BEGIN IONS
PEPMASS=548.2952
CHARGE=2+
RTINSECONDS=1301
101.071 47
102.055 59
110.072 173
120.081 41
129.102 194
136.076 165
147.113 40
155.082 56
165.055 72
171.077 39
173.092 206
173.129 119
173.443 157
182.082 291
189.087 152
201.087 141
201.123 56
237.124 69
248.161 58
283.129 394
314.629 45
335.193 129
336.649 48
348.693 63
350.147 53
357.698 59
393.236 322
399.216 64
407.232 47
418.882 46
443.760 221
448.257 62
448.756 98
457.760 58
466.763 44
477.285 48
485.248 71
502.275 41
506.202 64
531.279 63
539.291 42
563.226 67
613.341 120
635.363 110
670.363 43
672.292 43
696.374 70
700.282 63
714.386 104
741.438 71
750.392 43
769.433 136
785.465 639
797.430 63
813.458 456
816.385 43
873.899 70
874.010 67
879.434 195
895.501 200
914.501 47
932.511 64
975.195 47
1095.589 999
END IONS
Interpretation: AEQRKTVTY [confident]
Theoretical neutral mass: 1094.5720 Da
Backbone bonds with an ion: 6 of 8
Protein: TOM1-like protein 2 (TOM1L2, Q6ZVM7)
Taxon: Homo sapiens
Measured neutral mass: 1094.576 Da
Ions assigned:
  101.071 Q immonium
  102.055 E immonium
  136.076 Y immonium
  173.092 a2
  182.082 y1
  201.087 b2
  283.129 y2
  348.693 b6-H2O^2
  357.698 b6^2
  407.232 b7^2
  448.257 y7^2
  448.756 b8-H2O^2
  457.760 b8^2
  485.248 b4
  539.291 precursor-H2O^2
  613.341 b5
  696.374 b6-H2O
  714.386 b6
  785.465 a7
  813.458 b7
  895.501 y7
  914.501 b8
Looks chimeric with: SEEDARKNF [z=2] - y5 635.363, y6 750.392, b7 816.385, y7 879.434

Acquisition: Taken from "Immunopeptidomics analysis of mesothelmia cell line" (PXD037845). The sample was sourced from Homo sapiens. Peptides analyzed as is, no protease digest. Instrument used: Orbitrap Fusion.